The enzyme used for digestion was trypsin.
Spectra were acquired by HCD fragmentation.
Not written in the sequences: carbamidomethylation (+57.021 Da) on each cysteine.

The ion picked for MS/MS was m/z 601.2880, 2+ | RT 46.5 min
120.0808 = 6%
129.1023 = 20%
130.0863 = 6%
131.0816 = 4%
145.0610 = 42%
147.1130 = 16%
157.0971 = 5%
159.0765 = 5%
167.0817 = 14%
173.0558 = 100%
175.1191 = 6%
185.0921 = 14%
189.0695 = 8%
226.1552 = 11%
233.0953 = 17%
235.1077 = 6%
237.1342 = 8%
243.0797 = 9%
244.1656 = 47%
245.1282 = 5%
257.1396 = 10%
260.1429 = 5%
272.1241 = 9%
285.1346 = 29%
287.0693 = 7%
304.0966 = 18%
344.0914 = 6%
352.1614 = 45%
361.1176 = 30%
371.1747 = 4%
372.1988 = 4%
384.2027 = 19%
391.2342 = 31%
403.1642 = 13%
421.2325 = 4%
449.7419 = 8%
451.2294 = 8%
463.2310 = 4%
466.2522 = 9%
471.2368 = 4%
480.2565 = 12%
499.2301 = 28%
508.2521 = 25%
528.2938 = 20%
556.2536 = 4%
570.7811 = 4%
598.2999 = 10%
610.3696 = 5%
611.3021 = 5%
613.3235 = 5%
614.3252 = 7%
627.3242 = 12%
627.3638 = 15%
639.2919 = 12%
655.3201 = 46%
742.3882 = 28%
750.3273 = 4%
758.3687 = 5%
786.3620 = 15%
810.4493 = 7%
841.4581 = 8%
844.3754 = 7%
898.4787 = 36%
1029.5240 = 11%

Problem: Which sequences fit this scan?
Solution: [Carbamyl]-EMGVDVHFPK
Confidence in the match: 0.99

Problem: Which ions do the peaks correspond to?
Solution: 120.0808 imm(F), 129.1023 y1-H2O, 130.0863 y1-NH3, 145.0610 a1, 147.1130 y1, 157.0971 int GV, 173.0558 b1, 189.0695 int MG, 226.1552 y2-H2O, 237.1342 int VH, 244.1656 y2, 245.1282 int FP, 257.1396 int HF-CO, 272.1241 int GVD, 285.1346 int HF, 304.0966 b2, 352.1614 int DVH, 361.1176 b3, 384.2027 int VHF, 391.2342 y3, 403.1642 int MGVD, 421.2325 y7++, 449.7419 y8++, 451.2294 int VDVH, 499.2301 int DVHF, 528.2938 y4, 627.3638 y5, 742.3882 y6, 841.4581 y7, 898.4787 y8, 1029.5240 y9